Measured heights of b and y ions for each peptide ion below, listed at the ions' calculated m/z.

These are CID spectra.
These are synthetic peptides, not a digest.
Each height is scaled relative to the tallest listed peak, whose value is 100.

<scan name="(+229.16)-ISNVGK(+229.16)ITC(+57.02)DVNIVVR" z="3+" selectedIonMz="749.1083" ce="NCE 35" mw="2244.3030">
<peaks>
  <peak MZ="274.19" rel_int="1.0" assignment="y2"/>
  <peak MZ="343.25" rel_int="8.0" assignment="b1"/>
  <peak MZ="373.26" rel_int="3.0" assignment="y3"/>
  <peak MZ="430.29" rel_int="4.0" assignment="b2"/>
  <peak MZ="486.34" rel_int="3.0" assignment="y4"/>
  <peak MZ="529.34" rel_int="27.0" assignment="b6²⁺"/>
  <peak MZ="544.33" rel_int="10.0" assignment="b3"/>
  <peak MZ="585.88" rel_int="16.0" assignment="b7²⁺"/>
  <peak MZ="600.38" rel_int="4.0" assignment="y5"/>
  <peak MZ="636.41" rel_int="15.0" assignment="b8²⁺"/>
  <peak MZ="643.40" rel_int="10.0" assignment="b4"/>
  <peak MZ="699.45" rel_int="62.0" assignment="y6"/>
  <peak MZ="700.42" rel_int="22.0" assignment="b5"/>
  <peak MZ="716.42" rel_int="15.0" assignment="b9²⁺"/>
  <peak MZ="773.94" rel_int="100.0" assignment="b10²⁺"/>
  <peak MZ="801.96" rel_int="18.0" assignment="y12²⁺"/>
  <peak MZ="814.48" rel_int="6.0" assignment="y7"/>
  <peak MZ="823.47" rel_int="15.0" assignment="b11²⁺"/>
  <peak MZ="851.50" rel_int="9.0" assignment="y13²⁺"/>
  <peak MZ="880.49" rel_int="54.0" assignment="b12²⁺"/>
  <peak MZ="908.52" rel_int="8.0" assignment="y14²⁺"/>
  <peak MZ="937.03" rel_int="19.0" assignment="b13²⁺"/>
  <peak MZ="952.04" rel_int="56.0" assignment="y15²⁺"/>
  <peak MZ="974.51" rel_int="8.0" assignment="y8"/>
  <peak MZ="986.57" rel_int="16.0" assignment="b14²⁺"/>
  <peak MZ="1036.10" rel_int="16.0" assignment="b15²⁺"/>
  <peak MZ="1057.68" rel_int="2.0" assignment="b6"/>
  <peak MZ="1075.56" rel_int="17.0" assignment="y9"/>
  <peak MZ="1188.64" rel_int="7.0" assignment="y10"/>
  <peak MZ="1602.92" rel_int="1.0" assignment="y12"/>
</peaks>
</scan>

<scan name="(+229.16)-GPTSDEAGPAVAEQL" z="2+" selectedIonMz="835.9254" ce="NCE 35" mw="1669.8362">
<peaks>
  <peak MZ="260.16" rel_int="6.0" assignment="y2"/>
  <peak MZ="389.20" rel_int="6.0" assignment="y3"/>
  <peak MZ="460.24" rel_int="27.0" assignment="y4"/>
  <peak MZ="485.29" rel_int="3.0" assignment="b3"/>
  <peak MZ="559.31" rel_int="8.0" assignment="y5"/>
  <peak MZ="572.32" rel_int="3.0" assignment="b4"/>
  <peak MZ="687.35" rel_int="6.0" assignment="b5"/>
  <peak MZ="727.40" rel_int="18.0" assignment="y7"/>
  <peak MZ="784.42" rel_int="45.0" assignment="y8"/>
  <peak MZ="816.39" rel_int="15.0" assignment="b6"/>
  <peak MZ="855.46" rel_int="11.0" assignment="y9"/>
  <peak MZ="887.43" rel_int="64.0" assignment="b7"/>
  <peak MZ="944.45" rel_int="33.0" assignment="b8"/>
  <peak MZ="984.50" rel_int="3.0" assignment="y10"/>
  <peak MZ="1099.53" rel_int="2.0" assignment="y11"/>
  <peak MZ="1112.54" rel_int="26.0" assignment="b10"/>
  <peak MZ="1186.56" rel_int="3.0" assignment="y12"/>
  <peak MZ="1211.61" rel_int="100.0" assignment="b11"/>
  <peak MZ="1282.65" rel_int="26.0" assignment="b12"/>
  <peak MZ="1384.66" rel_int="1.0" assignment="y14"/>
  <peak MZ="1411.69" rel_int="22.0" assignment="b13"/>
</peaks>
</scan>

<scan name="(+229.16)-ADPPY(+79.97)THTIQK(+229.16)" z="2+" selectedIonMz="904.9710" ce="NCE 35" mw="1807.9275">
<peaks>
  <peak MZ="301.21" rel_int="4.0" assignment="b1"/>
  <peak MZ="376.28" rel_int="3.0" assignment="y1"/>
  <peak MZ="416.23" rel_int="100.0" assignment="b2"/>
  <peak MZ="504.33" rel_int="3.0" assignment="y2"/>
  <peak MZ="617.42" rel_int="2.0" assignment="y3"/>
  <peak MZ="648.83" rel_int="3.0" assignment="y8²⁺"/>
  <peak MZ="697.36" rel_int="20.0" assignment="y9²⁺"/>
  <peak MZ="718.47" rel_int="2.0" assignment="y4"/>
  <peak MZ="855.52" rel_int="4.0" assignment="y5"/>
  <peak MZ="956.57" rel_int="1.0" assignment="y6"/>
  <peak MZ="1296.66" rel_int="18.0" assignment="y8"/>
  <peak MZ="1393.71" rel_int="82.0" assignment="y9"/>
  <peak MZ="1433.67" rel_int="2.0" assignment="b10"/>
  <peak MZ="1508.73" rel_int="1.0" assignment="y10"/>
</peaks>
</scan>

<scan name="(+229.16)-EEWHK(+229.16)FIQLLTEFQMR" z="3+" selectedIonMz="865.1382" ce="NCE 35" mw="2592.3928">
<peaks>
  <peak MZ="306.16" rel_int="1.5" assignment="y2"/>
  <peak MZ="359.21" rel_int="12.3" assignment="b1"/>
  <peak MZ="406.20" rel_int="1.5" assignment="b4²⁺"/>
  <peak MZ="434.22" rel_int="3.1" assignment="y3"/>
  <peak MZ="488.26" rel_int="29.2" assignment="b2"/>
  <peak MZ="519.28" rel_int="3.1" assignment="y8²⁺"/>
  <peak MZ="581.29" rel_int="43.1" assignment="y4"/>
  <peak MZ="583.31" rel_int="4.6" assignment="y9²⁺"/>
  <peak MZ="584.83" rel_int="46.1" assignment="b5²⁺"/>
  <peak MZ="639.85" rel_int="1.5" assignment="y10²⁺"/>
  <peak MZ="658.36" rel_int="100.0" assignment="b6²⁺"/>
  <peak MZ="674.33" rel_int="30.8" assignment="b3"/>
  <peak MZ="710.33" rel_int="20.0" assignment="y5"/>
  <peak MZ="713.38" rel_int="4.6" assignment="y11²⁺"/>
  <peak MZ="714.91" rel_int="69.2" assignment="b7²⁺"/>
  <peak MZ="778.93" rel_int="70.8" assignment="b8²⁺"/>
  <peak MZ="811.39" rel_int="64.6" assignment="b4"/>
  <peak MZ="835.48" rel_int="81.5" assignment="b9²⁺"/>
  <peak MZ="892.02" rel_int="75.4" assignment="b10²⁺"/>
  <peak MZ="924.46" rel_int="46.1" assignment="y7"/>
  <peak MZ="942.54" rel_int="15.4" assignment="b11²⁺"/>
  <peak MZ="960.54" rel_int="24.6" assignment="y13²⁺"/>
  <peak MZ="1007.06" rel_int="38.5" assignment="b12²⁺"/>
  <peak MZ="1037.54" rel_int="35.4" assignment="y8"/>
  <peak MZ="1053.58" rel_int="52.3" assignment="y14²⁺"/>
  <peak MZ="1080.60" rel_int="13.8" assignment="b13²⁺"/>
  <peak MZ="1118.10" rel_int="29.2" assignment="y15²⁺"/>
  <peak MZ="1144.63" rel_int="23.1" assignment="b14²⁺"/>
  <peak MZ="1165.60" rel_int="50.8" assignment="y9"/>
  <peak MZ="1168.65" rel_int="4.6" assignment="b5"/>
  <peak MZ="1210.15" rel_int="26.1" assignment="b15²⁺"/>
  <peak MZ="1278.69" rel_int="20.0" assignment="y10"/>
  <peak MZ="1315.72" rel_int="3.1" assignment="b6"/>
  <peak MZ="1425.76" rel_int="20.0" assignment="y11"/>
  <peak MZ="1428.80" rel_int="6.2" assignment="b7"/>
  <peak MZ="1556.86" rel_int="9.2" assignment="b8"/>
</peaks>
</scan>

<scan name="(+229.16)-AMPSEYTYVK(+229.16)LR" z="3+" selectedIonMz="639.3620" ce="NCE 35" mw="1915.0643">
<peaks>
  <peak MZ="288.20" rel_int="6.5" assignment="y2"/>
  <peak MZ="301.21" rel_int="23.9" assignment="b1"/>
  <peak MZ="372.77" rel_int="2.2" assignment="y4²⁺"/>
  <peak MZ="432.25" rel_int="28.3" assignment="b2"/>
  <peak MZ="454.30" rel_int="10.9" assignment="y5²⁺"/>
  <peak MZ="504.82" rel_int="4.3" assignment="y6²⁺"/>
  <peak MZ="529.30" rel_int="8.7" assignment="b3"/>
  <peak MZ="586.36" rel_int="76.1" assignment="y7²⁺"/>
  <peak MZ="616.33" rel_int="13.0" assignment="b4"/>
  <peak MZ="645.46" rel_int="6.5" assignment="y3"/>
  <peak MZ="650.88" rel_int="10.9" assignment="y8²⁺"/>
  <peak MZ="694.39" rel_int="4.3" assignment="y9²⁺"/>
  <peak MZ="742.92" rel_int="100.0" assignment="y10²⁺"/>
  <peak MZ="744.53" rel_int="39.1" assignment="y4"/>
  <peak MZ="745.38" rel_int="50.0" assignment="b5"/>
  <peak MZ="808.44" rel_int="41.3" assignment="y11²⁺"/>
  <peak MZ="814.94" rel_int="50.0" assignment="b10²⁺"/>
  <peak MZ="871.48" rel_int="45.7" assignment="b11²⁺"/>
  <peak MZ="907.59" rel_int="10.9" assignment="y5"/>
  <peak MZ="908.44" rel_int="17.4" assignment="b6"/>
  <peak MZ="1008.64" rel_int="8.7" assignment="y6"/>
  <peak MZ="1009.49" rel_int="13.0" assignment="b7"/>
  <peak MZ="1172.55" rel_int="4.3" assignment="b8"/>
</peaks>
</scan>

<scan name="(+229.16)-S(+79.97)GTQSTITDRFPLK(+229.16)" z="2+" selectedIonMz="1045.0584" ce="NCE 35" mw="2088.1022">
<peaks>
  <peak MZ="376.28" rel_int="39.0" assignment="y1"/>
  <peak MZ="397.17" rel_int="3.0" assignment="b1"/>
  <peak MZ="489.36" rel_int="13.0" assignment="y2"/>
  <peak MZ="586.41" rel_int="16.0" assignment="y3"/>
  <peak MZ="660.40" rel_int="2.0" assignment="y9²⁺"/>
  <peak MZ="683.30" rel_int="2.0" assignment="b4"/>
  <peak MZ="733.48" rel_int="11.0" assignment="y4"/>
  <peak MZ="752.36" rel_int="3.0" assignment="b11²⁺"/>
  <peak MZ="767.94" rel_int="2.0" assignment="y11²⁺"/>
  <peak MZ="770.33" rel_int="2.0" assignment="b5"/>
  <peak MZ="818.47" rel_int="1.0" assignment="y12²⁺"/>
  <peak MZ="846.98" rel_int="29.0" assignment="y13²⁺"/>
  <peak MZ="857.42" rel_int="13.0" assignment="b13²⁺"/>
  <peak MZ="871.38" rel_int="11.0" assignment="b6"/>
  <peak MZ="889.58" rel_int="100.0" assignment="y5"/>
  <peak MZ="984.46" rel_int="6.0" assignment="b7"/>
  <peak MZ="1004.61" rel_int="34.0" assignment="y6"/>
  <peak MZ="1085.51" rel_int="2.0" assignment="b8"/>
  <peak MZ="1105.66" rel_int="10.0" assignment="y7"/>
  <peak MZ="1200.53" rel_int="35.0" assignment="b9"/>
  <peak MZ="1218.74" rel_int="6.0" assignment="y8"/>
  <peak MZ="1319.79" rel_int="4.0" assignment="y9"/>
  <peak MZ="1356.64" rel_int="2.0" assignment="b10"/>
  <peak MZ="1406.82" rel_int="11.0" assignment="y10"/>
  <peak MZ="1503.70" rel_int="6.0" assignment="b11"/>
  <peak MZ="1534.88" rel_int="2.0" assignment="y11"/>
  <peak MZ="1692.95" rel_int="8.0" assignment="y13"/>
  <peak MZ="1713.84" rel_int="4.0" assignment="b13"/>
</peaks>
</scan>

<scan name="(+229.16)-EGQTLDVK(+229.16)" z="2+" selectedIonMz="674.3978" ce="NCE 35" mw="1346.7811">
<peaks>
  <peak MZ="359.21" rel_int="9.0" assignment="b1"/>
  <peak MZ="376.28" rel_int="18.0" assignment="y1"/>
  <peak MZ="416.23" rel_int="6.0" assignment="b2"/>
  <peak MZ="475.34" rel_int="86.0" assignment="y2"/>
  <peak MZ="544.29" rel_int="13.0" assignment="b3"/>
  <peak MZ="590.37" rel_int="12.0" assignment="y3"/>
  <peak MZ="645.34" rel_int="15.0" assignment="b4"/>
  <peak MZ="703.46" rel_int="7.0" assignment="y4"/>
  <peak MZ="758.42" rel_int="9.0" assignment="b5"/>
  <peak MZ="804.50" rel_int="17.0" assignment="y5"/>
  <peak MZ="873.45" rel_int="100.0" assignment="b6"/>
  <peak MZ="932.56" rel_int="4.0" assignment="y6"/>
  <peak MZ="972.52" rel_int="9.0" assignment="b7"/>
  <peak MZ="989.58" rel_int="16.0" assignment="y7"/>
</peaks>
</scan>

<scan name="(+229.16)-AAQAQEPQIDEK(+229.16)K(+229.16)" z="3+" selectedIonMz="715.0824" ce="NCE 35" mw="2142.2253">
<peaks>
  <peak MZ="301.21" rel_int="7.0" assignment="b1"/>
  <peak MZ="367.27" rel_int="9.0" assignment="y2²⁺"/>
  <peak MZ="372.24" rel_int="6.0" assignment="b2"/>
  <peak MZ="376.28" rel_int="9.0" assignment="y1"/>
  <peak MZ="431.79" rel_int="64.0" assignment="y3²⁺"/>
  <peak MZ="489.31" rel_int="8.0" assignment="y4²⁺"/>
  <peak MZ="500.30" rel_int="15.0" assignment="b3"/>
  <peak MZ="545.85" rel_int="5.0" assignment="y5²⁺"/>
  <peak MZ="571.34" rel_int="10.0" assignment="b4"/>
  <peak MZ="609.88" rel_int="1.0" assignment="y6²⁺"/>
  <peak MZ="658.40" rel_int="100.0" assignment="y7²⁺"/>
  <peak MZ="699.40" rel_int="21.0" assignment="b5"/>
  <peak MZ="722.92" rel_int="3.0" assignment="y8²⁺"/>
  <peak MZ="733.53" rel_int="4.0" assignment="y2"/>
  <peak MZ="786.95" rel_int="4.0" assignment="y9²⁺"/>
  <peak MZ="822.47" rel_int="15.0" assignment="y10²⁺"/>
  <peak MZ="828.44" rel_int="55.0" assignment="b6"/>
  <peak MZ="862.58" rel_int="9.0" assignment="y3"/>
  <peak MZ="884.49" rel_int="14.0" assignment="b12²⁺"/>
  <peak MZ="886.50" rel_int="7.0" assignment="y11²⁺"/>
  <peak MZ="922.02" rel_int="18.0" assignment="y12²⁺"/>
  <peak MZ="977.60" rel_int="15.0" assignment="y4"/>
  <peak MZ="1053.55" rel_int="5.0" assignment="b8"/>
  <peak MZ="1090.69" rel_int="4.0" assignment="y5"/>
  <peak MZ="1166.64" rel_int="2.0" assignment="b9"/>
  <peak MZ="1281.66" rel_int="16.0" assignment="b10"/>
  <peak MZ="1315.80" rel_int="8.0" assignment="y7"/>
  <peak MZ="1410.71" rel_int="2.0" assignment="b11"/>
</peaks>
</scan>

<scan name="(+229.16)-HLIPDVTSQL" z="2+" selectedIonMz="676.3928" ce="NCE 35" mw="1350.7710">
<peaks>
  <peak MZ="260.16" rel_int="4.0" assignment="y2"/>
  <peak MZ="347.19" rel_int="3.0" assignment="y3"/>
  <peak MZ="367.23" rel_int="2.0" assignment="b1"/>
  <peak MZ="403.24" rel_int="3.0" assignment="b5²⁺"/>
  <peak MZ="448.24" rel_int="5.0" assignment="y4"/>
  <peak MZ="452.78" rel_int="9.0" assignment="b6²⁺"/>
  <peak MZ="480.31" rel_int="10.0" assignment="b2"/>
  <peak MZ="503.30" rel_int="14.0" assignment="b7²⁺"/>
  <peak MZ="546.82" rel_int="8.0" assignment="b8²⁺"/>
  <peak MZ="547.31" rel_int="4.0" assignment="y5"/>
  <peak MZ="593.40" rel_int="100.0" assignment="b3"/>
  <peak MZ="610.85" rel_int="32.0" assignment="b9²⁺"/>
  <peak MZ="759.39" rel_int="54.0" assignment="y7"/>
  <peak MZ="805.48" rel_int="9.0" assignment="b5"/>
  <peak MZ="872.47" rel_int="4.0" assignment="y8"/>
  <peak MZ="904.55" rel_int="26.0" assignment="b6"/>
  <peak MZ="985.56" rel_int="1.0" assignment="y9"/>
  <peak MZ="1005.59" rel_int="15.0" assignment="b7"/>
  <peak MZ="1092.63" rel_int="10.0" assignment="b8"/>
</peaks>
</scan>

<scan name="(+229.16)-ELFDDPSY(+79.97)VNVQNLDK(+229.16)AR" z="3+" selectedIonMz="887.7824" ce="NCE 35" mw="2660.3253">
<peaks>
  <peak MZ="302.21" rel_int="10.0" assignment="y3²⁺"/>
  <peak MZ="359.21" rel_int="6.0" assignment="b1"/>
  <peak MZ="416.27" rel_int="1.0" assignment="y5²⁺"/>
  <peak MZ="472.30" rel_int="6.0" assignment="b2"/>
  <peak MZ="537.32" rel_int="2.0" assignment="y7²⁺"/>
  <peak MZ="586.85" rel_int="4.0" assignment="y8²⁺"/>
  <peak MZ="603.41" rel_int="12.0" assignment="y3"/>
  <peak MZ="619.37" rel_int="4.0" assignment="b3"/>
  <peak MZ="643.87" rel_int="5.0" assignment="y9²⁺"/>
  <peak MZ="693.41" rel_int="4.0" assignment="y10²⁺"/>
  <peak MZ="718.44" rel_int="3.0" assignment="y4"/>
  <peak MZ="734.39" rel_int="33.0" assignment="b4"/>
  <peak MZ="814.92" rel_int="3.0" assignment="y11²⁺"/>
  <peak MZ="831.52" rel_int="7.0" assignment="y5"/>
  <peak MZ="849.42" rel_int="100.0" assignment="b5"/>
  <peak MZ="858.44" rel_int="37.0" assignment="y12²⁺"/>
  <peak MZ="906.96" rel_int="56.0" assignment="y13²⁺"/>
  <peak MZ="945.57" rel_int="5.0" assignment="y6"/>
  <peak MZ="946.47" rel_int="4.0" assignment="b6"/>
  <peak MZ="964.48" rel_int="26.0" assignment="y14²⁺"/>
  <peak MZ="1021.99" rel_int="4.0" assignment="y15²⁺"/>
  <peak MZ="1033.50" rel_int="2.0" assignment="b7"/>
  <peak MZ="1073.63" rel_int="5.0" assignment="y7"/>
  <peak MZ="1095.53" rel_int="5.0" assignment="y16²⁺"/>
  <peak MZ="1152.07" rel_int="5.0" assignment="y17²⁺"/>
  <peak MZ="1172.69" rel_int="2.0" assignment="y8"/>
  <peak MZ="1208.60" rel_int="1.0" assignment="b16²⁺"/>
  <peak MZ="1244.11" rel_int="5.0" assignment="b17²⁺"/>
  <peak MZ="1276.53" rel_int="2.0" assignment="b8"/>
  <peak MZ="1286.74" rel_int="4.0" assignment="y9"/>
  <peak MZ="1375.60" rel_int="2.0" assignment="b9"/>
  <peak MZ="1385.81" rel_int="1.0" assignment="y10"/>
  <peak MZ="1588.71" rel_int="1.0" assignment="b11"/>
</peaks>
</scan>